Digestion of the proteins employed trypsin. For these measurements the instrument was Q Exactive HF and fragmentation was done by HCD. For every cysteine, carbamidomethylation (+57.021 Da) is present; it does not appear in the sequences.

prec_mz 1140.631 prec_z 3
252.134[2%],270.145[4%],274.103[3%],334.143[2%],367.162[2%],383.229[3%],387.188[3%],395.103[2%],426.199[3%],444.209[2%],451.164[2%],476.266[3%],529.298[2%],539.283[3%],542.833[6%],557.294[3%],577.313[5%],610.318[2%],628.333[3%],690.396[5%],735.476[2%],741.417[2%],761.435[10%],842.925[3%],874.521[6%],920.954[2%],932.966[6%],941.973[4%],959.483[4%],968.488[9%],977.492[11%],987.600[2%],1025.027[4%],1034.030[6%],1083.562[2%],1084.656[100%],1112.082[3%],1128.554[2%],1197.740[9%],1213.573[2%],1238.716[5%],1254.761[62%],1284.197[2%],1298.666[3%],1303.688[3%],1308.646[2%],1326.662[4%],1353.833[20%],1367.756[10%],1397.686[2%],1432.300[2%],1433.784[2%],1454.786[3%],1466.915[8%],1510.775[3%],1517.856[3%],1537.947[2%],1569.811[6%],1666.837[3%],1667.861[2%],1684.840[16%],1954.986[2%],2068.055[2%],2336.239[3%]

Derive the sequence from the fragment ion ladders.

For precursor m/z 1140.631 and charge 3+: neutral mass 3418.871 Da.

For the y series, read from the C-terminus and start from water plus a proton (19.018):
y? 476.266: +457.248 = residues left unassigned
y? 577.313: +101.047 = T
y? 690.396: +113.083 = L/I
y? 761.435: +71.039 = A
y? 874.521: +113.086 = L/I
y? 987.600: +113.079 = L/I
y? 1084.656: +97.056 = P
y? 1197.740: +113.084 = L/I
y? 1254.761: +57.021 = G
y? 1353.833: +99.072 = V
y? 1466.915: +113.082 = L/I
y? 1537.947: +71.032 = A
Beyond the last y ion, up to the whole peptide (MH+): 1881.93 = residues left unassigned

b ladder from the N-terminus, baseline proton = 1.007:
b? 274.103: +273.096 = a gap that could be C(+57.02) + L/I, or S + W
b? 387.188: +113.085 = L/I
b? 444.209: +57.021 = G
b? 557.294: +113.085 = L/I
b? 628.333: +71.039 = A
b? 741.417: +113.084 = L/I
b? 1238.716: +497.299 = residues left unassigned
b? 1367.756: +129.040 = E
b? 1454.786: +87.030 = S
b? 1569.811: +115.025 = D
b? 1684.840: +115.029 = D
b? 2336.239: +651.399 = residues left unassigned

b 1684.840 plus y 1537.947 differs from the neutral mass plus two protons by 198.10 = a gap that could be P + T

That gives {273.096}LGLAL{497.299}ESDD{198.10}ALVGLPLLALT{457.248}; these steps do not settle the rest. L stands for leucine or isoleucine, which have the same mass.

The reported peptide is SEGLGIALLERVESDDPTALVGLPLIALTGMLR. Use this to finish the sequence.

The gap of 273.096 is SEG, calculated 273.096.
The gap of 497.299 is LERV, calculated 497.296.
The gap of 198.10 is PT, calculated 198.100.
The gap of 457.248 is GMLR, calculated 457.247.
The whole peptide comes to 3418.875 Da, against 3418.871 measured.

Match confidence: 99%
Fragment annotation: y4 476.266, y5 577.313, y6 690.396, y7 761.435, y8 874.521, y9 987.600, y10 1084.656, y10++ 542.833, y11 1197.740, y12 1254.761, y13 1353.833, y14 1466.915, y15 1537.947, y27++ 1432.300, b3 274.103, b4 387.188, b5 444.209, b6 557.294, b7 628.333, b8 741.417, b12 1238.716, b13 1367.756, b14 1454.786, b15 1569.811, b16 1684.840, b16++ 842.925, b18++ 941.973, b19++ 977.492, b20++ 1034.030, b21++ 1083.562, b22++ 1112.082, b23 2336.239, b5-H2O 426.199, b6-H2O 539.283, b7-H2O 610.318, b16-H2O 1666.837, b18-H2O++ 932.966, b19-H2O++ 968.488, b20-H2O++ 1025.027, a6 529.298, internal PTA-H2O 252.134, internal PTA 270.145, internal PTAL 383.229